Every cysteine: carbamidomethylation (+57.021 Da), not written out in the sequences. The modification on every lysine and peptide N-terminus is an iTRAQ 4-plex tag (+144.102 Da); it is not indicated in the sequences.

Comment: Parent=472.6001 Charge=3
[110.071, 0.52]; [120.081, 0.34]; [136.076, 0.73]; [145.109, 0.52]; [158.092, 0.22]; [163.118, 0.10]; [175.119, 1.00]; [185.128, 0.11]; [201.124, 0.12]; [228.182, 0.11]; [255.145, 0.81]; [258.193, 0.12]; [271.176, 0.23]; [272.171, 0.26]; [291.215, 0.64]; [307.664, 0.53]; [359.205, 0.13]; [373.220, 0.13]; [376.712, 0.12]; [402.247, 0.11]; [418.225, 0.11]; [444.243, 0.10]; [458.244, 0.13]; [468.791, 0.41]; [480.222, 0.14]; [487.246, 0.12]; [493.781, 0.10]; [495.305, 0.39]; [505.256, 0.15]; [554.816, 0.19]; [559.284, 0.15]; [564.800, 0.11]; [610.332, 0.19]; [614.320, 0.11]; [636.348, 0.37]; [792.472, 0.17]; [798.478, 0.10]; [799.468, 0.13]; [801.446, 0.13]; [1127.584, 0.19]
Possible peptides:
1) YGDKYVNLR, 99%
Modifications: only the fixed ones | Molecular formula: C59[13C]6H102N16[15N]2O17 | Mass error: -1.9 ppm | Bonds covered: 7 of 8 | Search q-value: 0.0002 | Species: Mus musculus | Neutral mass: 1414.778 Da
Peak annotations:
136.08	immonium Y
145.11	whole tag
158.09	y_1-NH3
175.12	y_1
271.18	y_2-NH3
376.71	b_4++
402.25	y_3
458.24	b_5++
468.79	y_6++
480.22	b_3
554.82	y_8++
564.80	b_7++

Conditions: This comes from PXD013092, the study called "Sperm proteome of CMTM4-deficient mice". Organism: Mus musculus. Experimental condition: material: sperm; itraq mix: Cmtm4 knockout and wild type. The proteins had been digested by trypsin. The mass spectrometer used for acquisition was Q Exactive.